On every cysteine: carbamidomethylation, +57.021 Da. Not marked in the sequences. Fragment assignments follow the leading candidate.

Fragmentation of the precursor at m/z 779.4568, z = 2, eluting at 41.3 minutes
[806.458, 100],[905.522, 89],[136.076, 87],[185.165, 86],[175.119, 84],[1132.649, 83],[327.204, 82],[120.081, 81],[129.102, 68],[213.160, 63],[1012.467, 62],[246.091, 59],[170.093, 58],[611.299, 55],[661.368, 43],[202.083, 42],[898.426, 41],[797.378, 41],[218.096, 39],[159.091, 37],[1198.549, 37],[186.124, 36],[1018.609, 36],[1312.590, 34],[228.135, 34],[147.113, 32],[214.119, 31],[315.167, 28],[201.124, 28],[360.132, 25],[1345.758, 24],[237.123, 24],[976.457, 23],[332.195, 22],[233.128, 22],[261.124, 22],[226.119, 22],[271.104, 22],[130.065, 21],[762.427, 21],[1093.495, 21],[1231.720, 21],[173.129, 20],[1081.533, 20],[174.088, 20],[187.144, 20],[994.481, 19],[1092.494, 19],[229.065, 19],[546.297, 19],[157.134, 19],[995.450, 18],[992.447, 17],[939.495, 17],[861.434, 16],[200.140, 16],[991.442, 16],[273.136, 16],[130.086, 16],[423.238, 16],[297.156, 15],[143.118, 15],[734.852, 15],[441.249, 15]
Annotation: y1+ +R = 175.119; y7+ = 806.458; y8+ +V = 905.522; y9+ +L = 1018.609; y10+ +N = 1132.649; y11+ +V = 1231.720; y12+ +N = 1345.758; b2+ +VI = 213.160; b3+ +N = 327.204; a2+ = 185.165; int INVN = 441.249; imm. F = 120.081
What it could be: {"VINVNLVGTFNVIR": "confident, 99%"}
Modifications: none
Mass error: -3.1 ppm
Explained intensity: 34%
Source protein: 3-hydroxyacyl-CoA dehydrogenase type-2 (HSD17B10, A0A8V0X2T8)
Organism: Gallus gallus
Observed mass: 1556.899 Da
Stretches of unproven order: V1-I2, G8-I13
Probably mixed in: NMNWNTWGMFTR, charge 2, m/z 779.34; its peaks: b2+ = 246.091; b3+ = 360.132; y3+ = 423.238; y5+ = 611.299; y6+ = 797.378; y7+ = 898.426; y8+ = 1012.467; y9+ = 1198.549; y10+ = 1312.590

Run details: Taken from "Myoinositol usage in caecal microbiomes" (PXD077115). The sample under study is from Gallus gallus. Recorded for this sample: material: enrichment culture cell pellet from caecal digesta; treatment: 13C-labelled myo-inositol, 1 mM; dose: 1 mM; time: 8 hour incubation; medium: anaerobic minimal medium, 39 °C. Enzyme used for proteolysis: trypsin. Note that the data were acquired on Q Exactive HF with HCD fragmentation.